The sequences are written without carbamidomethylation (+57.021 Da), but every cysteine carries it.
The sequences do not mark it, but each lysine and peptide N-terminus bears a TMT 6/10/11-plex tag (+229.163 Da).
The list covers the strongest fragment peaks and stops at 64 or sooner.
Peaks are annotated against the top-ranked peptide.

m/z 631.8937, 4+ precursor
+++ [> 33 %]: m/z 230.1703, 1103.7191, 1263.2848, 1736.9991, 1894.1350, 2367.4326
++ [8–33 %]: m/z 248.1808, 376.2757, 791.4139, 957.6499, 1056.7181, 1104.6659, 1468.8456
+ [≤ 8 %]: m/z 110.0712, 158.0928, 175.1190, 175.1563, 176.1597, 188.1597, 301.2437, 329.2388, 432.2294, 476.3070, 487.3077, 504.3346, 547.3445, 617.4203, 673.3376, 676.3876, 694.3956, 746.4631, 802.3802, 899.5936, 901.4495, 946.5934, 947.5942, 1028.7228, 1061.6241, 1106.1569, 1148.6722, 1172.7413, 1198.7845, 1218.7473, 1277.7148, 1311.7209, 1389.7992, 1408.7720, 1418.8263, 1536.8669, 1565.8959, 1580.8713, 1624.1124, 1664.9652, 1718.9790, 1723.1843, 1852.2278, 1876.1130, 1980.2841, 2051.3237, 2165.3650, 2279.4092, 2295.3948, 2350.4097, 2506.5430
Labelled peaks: 175.12: y(1) +R; 673.34: y(6); 802.38: y(7) +E; 901.45: y(8) +V; 1468.85: y(11) +PLK; 487.31: b(3) +GTV; 957.65: b(5) +IK; 1056.72: b(6) +V; 1624.11: b(9) +PLK; 1723.18: b(10) +V; 1852.23: b(11) +E; 1980.28: b(12) +Q; 2051.32: b(13) +A; 2165.37: b(14) +N; 2279.41: b(15) +N; 158.09: y(1)-NH3; 1028.72: a(6); 230.17: cleaved tag
Peptide: GTVIKVPLKVEQANNAR, probability 90%
Modified residues: only the fixed ones
Error: -0.5 ppm
Matched intensity: 19%
Bond coverage: 11 of 16
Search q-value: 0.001
Source protein: Unconventional myosin-VI (MYO6, Q9UM54)
Protein positions: 404-420
Protein's organism: Homo sapiens
Order not shown by the fragments: G1-V3, I4-K5, P7-K9

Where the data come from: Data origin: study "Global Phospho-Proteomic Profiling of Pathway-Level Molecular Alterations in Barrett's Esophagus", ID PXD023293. The sample was obtained from Homo sapiens. Sample details: material: esophageal biopsy; multiplexed: Barrett's esophagus, paired adjacent normal and non-Barrett's control biopsies. The peptides come from proteins digested with trypsin. The spectra were recorded on Q Exactive HF-X. Fragment peaks have been charge-reduced to 1+ wherever their charge could be determined.